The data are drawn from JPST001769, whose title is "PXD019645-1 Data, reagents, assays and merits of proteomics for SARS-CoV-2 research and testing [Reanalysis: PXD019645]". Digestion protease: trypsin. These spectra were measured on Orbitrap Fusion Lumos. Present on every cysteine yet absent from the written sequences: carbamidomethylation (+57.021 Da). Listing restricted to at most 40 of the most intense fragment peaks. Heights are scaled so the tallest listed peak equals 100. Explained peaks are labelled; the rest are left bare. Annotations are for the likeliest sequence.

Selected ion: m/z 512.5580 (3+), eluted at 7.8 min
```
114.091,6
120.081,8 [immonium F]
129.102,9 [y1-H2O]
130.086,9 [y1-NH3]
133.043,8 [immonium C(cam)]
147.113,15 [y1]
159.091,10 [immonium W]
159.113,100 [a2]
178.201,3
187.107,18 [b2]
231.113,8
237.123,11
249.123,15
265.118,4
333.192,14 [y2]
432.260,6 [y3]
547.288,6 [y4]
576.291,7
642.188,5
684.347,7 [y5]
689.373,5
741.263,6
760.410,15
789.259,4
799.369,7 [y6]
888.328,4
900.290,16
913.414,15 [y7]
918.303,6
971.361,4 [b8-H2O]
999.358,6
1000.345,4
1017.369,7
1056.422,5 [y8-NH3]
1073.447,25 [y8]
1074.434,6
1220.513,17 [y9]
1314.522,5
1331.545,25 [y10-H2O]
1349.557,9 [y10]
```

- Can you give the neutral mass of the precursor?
  M = (m/z − 1.00728) × 3 = 1534.652 Da.

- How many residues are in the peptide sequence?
  Length: 12 residues.

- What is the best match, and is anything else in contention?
  SVEFCNDHDVWK, 0.99

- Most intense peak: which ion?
  What appears at m/z 159.113 is a2, namely the first 2 residues (SV), charge 1+, minus CO.